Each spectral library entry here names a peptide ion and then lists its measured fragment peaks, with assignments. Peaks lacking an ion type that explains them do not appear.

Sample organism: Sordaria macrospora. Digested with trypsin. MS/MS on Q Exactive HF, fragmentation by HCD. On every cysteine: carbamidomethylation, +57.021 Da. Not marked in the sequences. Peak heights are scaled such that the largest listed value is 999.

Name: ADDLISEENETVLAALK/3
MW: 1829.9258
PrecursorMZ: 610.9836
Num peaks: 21
129.103 75 y1-H2O
147.113 233 y1
159.077 88 a2
185.128 82 internal LA
187.072 294 b2
189.087 238 internal SE-CO
201.124 303 internal IS
217.083 247 internal SE
229.119 78 internal DL
244.093 73 internal EN
256.165 88 internal LAA
260.196 135 y2
302.099 999 b3
331.233 248 y3
387.186 132 a4
402.272 269 y4
415.183 364 b4
515.357 591 y5
614.424 243 y6
715.472 250 y7
844.509 82 y8
Conf.: 99%

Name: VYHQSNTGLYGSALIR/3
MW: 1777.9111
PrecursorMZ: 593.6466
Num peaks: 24
136.076 999 immonium Y
143.118 93 internal GL-CO
158.092 35 y1-NH3
171.113 100 internal GL
175.119 284 y1
266.126 82 internal HQ
271.177 93 y2-NH3
272.160 87 internal TGL
301.129 33 internal YH
400.196 95 b3
401.285 117 y3
472.324 110 y4
528.260 86 b4
559.359 214 y5
598.368 31 y6-H2O
616.380 935 y6
779.444 675 y7
869.395 105 b8-H2O
870.376 45 b8-NH3
887.399 233 b8
892.522 102 y8
949.535 53 y9
972.487 132 a9
1000.481 88 b9
Conf.: 99%

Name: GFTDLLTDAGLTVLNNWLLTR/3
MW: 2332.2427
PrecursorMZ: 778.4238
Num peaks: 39
173.129 142 internal TV-CO
175.119 239 y1
177.103 653 a2
183.112 37 internal TV-H2O
189.087 41 internal TD-CO
201.123 98 internal TV
205.098 278 b2
215.140 46 internal LT
217.083 186 internal TD
229.095 37 internal NN
229.118 40 internal DL
244.093 96 internal DAG
259.142 36 y2-NH3
276.167 278 y2
288.133 36 b3-H2O
306.146 107 b3
330.165 172 internal TDL
345.141 51 internal TDAG
389.253 393 y3
403.161 100 b4-H2O
415.175 45 internal NNW
421.172 138 b4
502.337 403 y4
506.262 102 a5
516.245 100 b5-H2O
534.257 118 b5
629.326 99 b6-H2O
647.338 99 b6
688.416 286 y5
730.374 42 b7-H2O
802.458 390 y6
899.476 151 y7-NH3
916.502 999 y7
1012.563 188 y8-NH3
1029.586 980 y8
1111.620 38 y9-NH3
1128.651 334 y9
1212.667 134 y10-NH3
1229.699 376 y10
Conf.: 99%

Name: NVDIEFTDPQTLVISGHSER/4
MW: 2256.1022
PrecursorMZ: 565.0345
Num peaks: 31
173.130 66 internal IS-CO
175.119 244 y1
185.092 106 internal DP-CO
186.124 999 a2
187.145 500 internal TL-CO
197.093 88 b2-NH3
198.125 97 internal PQ-CO
201.124 743 internal IS
213.085 54 internal DP
214.119 590 b2
215.140 452 internal TL
226.119 511 internal PQ
229.118 312 internal DI
230.116 70 internal QT
231.113 106 internal FT-H2O
243.134 79 internal IE
249.124 97 internal FT
309.156 244 internal PQT-H2O
314.206 78 internal TLV
327.167 136 internal PQT
329.146 657 b3
358.162 145 internal DIE
391.195 128 y3
440.251 119 internal PQTL
528.253 73 y4
571.270 103 b5
585.273 348 y5
672.308 947 y6
785.391 895 y7
884.457 531 y8
997.545 265 y9
Conf.: 99%

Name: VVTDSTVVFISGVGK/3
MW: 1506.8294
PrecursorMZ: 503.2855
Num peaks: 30
120.081 999 immonium F
129.102 229 y1-H2O
130.086 48 y1-NH3
147.113 78 y1
171.077 43 internal ST-H2O
171.149 540 a2
186.123 78 y2-H2O
189.088 40 internal ST
199.145 284 b2
201.124 152 internal VT
204.135 573 y2
217.082 146 internal TD
219.149 67 internal VF-CO
244.130 49 internal SGV
247.145 139 internal VF
286.103 78 internal TDS-H2O
300.192 64 b3
303.201 84 y3
304.113 71 internal TDS
360.224 293 y4
405.216 37 internal FISG
415.216 163 b4
429.254 62 y5-H2O
447.257 805 y5
560.342 450 y6
585.289 257 b6-H2O
603.294 49 b6
684.356 144 b7-H2O
707.412 590 y7
806.476 252 y8
Conf.: 99%